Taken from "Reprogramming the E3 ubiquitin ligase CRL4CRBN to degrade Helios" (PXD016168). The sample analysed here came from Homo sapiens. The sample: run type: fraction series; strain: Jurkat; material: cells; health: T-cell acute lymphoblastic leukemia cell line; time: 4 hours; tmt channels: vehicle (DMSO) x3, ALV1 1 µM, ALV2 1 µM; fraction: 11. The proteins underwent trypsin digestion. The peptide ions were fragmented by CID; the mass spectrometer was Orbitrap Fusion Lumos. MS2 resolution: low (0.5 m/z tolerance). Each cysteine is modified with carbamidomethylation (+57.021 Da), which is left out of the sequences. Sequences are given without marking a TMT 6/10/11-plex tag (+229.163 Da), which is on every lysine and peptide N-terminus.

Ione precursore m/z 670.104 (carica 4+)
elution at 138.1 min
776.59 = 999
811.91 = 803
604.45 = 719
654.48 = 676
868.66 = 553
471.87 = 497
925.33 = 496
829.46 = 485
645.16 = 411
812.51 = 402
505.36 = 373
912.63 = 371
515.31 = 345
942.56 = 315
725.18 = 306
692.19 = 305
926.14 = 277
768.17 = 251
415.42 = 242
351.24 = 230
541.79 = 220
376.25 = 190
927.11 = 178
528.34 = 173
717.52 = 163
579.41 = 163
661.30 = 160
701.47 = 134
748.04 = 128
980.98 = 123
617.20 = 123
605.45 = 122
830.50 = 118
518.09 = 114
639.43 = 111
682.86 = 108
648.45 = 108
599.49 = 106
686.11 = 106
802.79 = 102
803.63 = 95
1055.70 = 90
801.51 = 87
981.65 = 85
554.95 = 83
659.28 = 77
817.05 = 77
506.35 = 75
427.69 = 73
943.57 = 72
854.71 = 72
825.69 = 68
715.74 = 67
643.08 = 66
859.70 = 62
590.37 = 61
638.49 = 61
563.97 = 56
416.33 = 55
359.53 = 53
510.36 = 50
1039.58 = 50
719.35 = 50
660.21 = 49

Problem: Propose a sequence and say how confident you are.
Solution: GEVWQLLAGCHNNDHLVEK [99%]

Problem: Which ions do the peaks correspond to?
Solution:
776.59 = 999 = y11++
811.91 = 803 = y12++
604.45 = 719 = y3+
654.48 = 676 = b15+++
868.66 = 553 = y13++
471.87 = 497 = unknown
925.33 = 496 = y14++
829.46 = 485 = b5+
645.16 = 411 = unknown
812.51 = 402 = unknown
505.36 = 373 = y2+
912.63 = 371 = b14++
515.31 = 345 = b3+
942.56 = 315 = b6+
725.18 = 306 = b17+++
692.19 = 305 = b16+++
926.14 = 277 = unknown
768.17 = 251 = unknown
415.42 = 242 = b5++
351.24 = 230 = unknown
541.79 = 220 = unknown
376.25 = 190 = y1+
927.11 = 178 = unknown
528.34 = 173 = unknown
717.52 = 163 = y4+
579.41 = 163 = y13+++
661.30 = 160 = unknown
701.47 = 134 = b4+
748.04 = 128 = y10++
980.98 = 123 = b15++
617.20 = 123 = y14+++
605.45 = 122 = y3+ iso1
830.50 = 118 = b5+ iso1
518.09 = 114 = y11+++
639.43 = 111 = unknown
682.86 = 108 = unknown
648.45 = 108 = unknown
599.49 = 106 = y8++
686.11 = 106 = unknown
802.79 = 102 = unknown
803.63 = 95 = unknown
1055.70 = 90 = b7+
801.51 = 87 = a5+
981.65 = 85 = unknown
554.95 = 83 = unknown
659.28 = 77 = unknown
817.05 = 77 = unknown
506.35 = 75 = y2+ iso1
427.69 = 73 = unknown
943.57 = 72 = b6+ iso1
854.71 = 72 = y5+
825.69 = 68 = unknown
715.74 = 67 = unknown
643.08 = 66 = unknown
859.70 = 62 = unknown
590.37 = 61 = unknown
638.49 = 61 = unknown
563.97 = 56 = unknown
416.33 = 55 = unknown
359.53 = 53 = unknown
510.36 = 50 = unknown
1039.58 = 50 = unknown
719.35 = 50 = unknown
660.21 = 49 = unknown